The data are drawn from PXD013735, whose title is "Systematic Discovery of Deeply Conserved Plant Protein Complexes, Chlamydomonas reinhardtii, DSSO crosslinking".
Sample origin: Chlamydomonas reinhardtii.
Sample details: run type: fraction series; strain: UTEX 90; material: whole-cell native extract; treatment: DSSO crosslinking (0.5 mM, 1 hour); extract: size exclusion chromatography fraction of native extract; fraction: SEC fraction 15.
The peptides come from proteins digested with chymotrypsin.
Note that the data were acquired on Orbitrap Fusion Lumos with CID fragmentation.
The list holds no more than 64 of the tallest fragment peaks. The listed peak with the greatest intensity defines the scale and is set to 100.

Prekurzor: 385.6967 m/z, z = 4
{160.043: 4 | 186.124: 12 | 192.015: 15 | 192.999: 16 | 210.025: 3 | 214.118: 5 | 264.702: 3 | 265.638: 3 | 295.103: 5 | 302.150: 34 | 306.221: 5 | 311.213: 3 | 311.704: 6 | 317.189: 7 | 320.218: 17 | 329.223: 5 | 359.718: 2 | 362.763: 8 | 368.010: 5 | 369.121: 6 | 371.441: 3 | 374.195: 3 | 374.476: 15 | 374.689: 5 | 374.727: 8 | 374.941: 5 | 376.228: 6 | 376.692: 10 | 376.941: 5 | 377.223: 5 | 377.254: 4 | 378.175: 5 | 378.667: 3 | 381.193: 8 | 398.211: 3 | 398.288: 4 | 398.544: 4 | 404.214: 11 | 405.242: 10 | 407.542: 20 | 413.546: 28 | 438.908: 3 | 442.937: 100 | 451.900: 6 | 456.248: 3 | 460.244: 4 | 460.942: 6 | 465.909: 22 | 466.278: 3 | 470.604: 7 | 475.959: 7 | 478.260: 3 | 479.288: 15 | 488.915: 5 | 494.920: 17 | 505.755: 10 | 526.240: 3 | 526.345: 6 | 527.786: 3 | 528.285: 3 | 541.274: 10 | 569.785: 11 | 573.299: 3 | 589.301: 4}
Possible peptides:
#1 GSRTGANEIKSHPW (confident)
Mods: none | Elemental formula: C66H102N22O21 | Mass error: -0.8 ppm | Cleavages seen: 7 of 13 | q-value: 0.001 | From protein: Phototropin (PHOT, Q8LPD9) | Protein positions: 698-711 | Precursor neutral mass: 1538.758 Da
Matched peaks: 265.638 b6(2+), 302.150 y2, 371.441 y13(4+), 378.175 b8-H2O(2+), 378.667 b8-NH3(2+), 381.193 prec-H2O(4+), 413.546 b12(3+), 465.909 y12(3+), 466.278 int IKSH, 494.920 y13(3+), 505.755 y8(2+), 526.240 y4, 541.274 y9(2+), 569.785 y10(2+)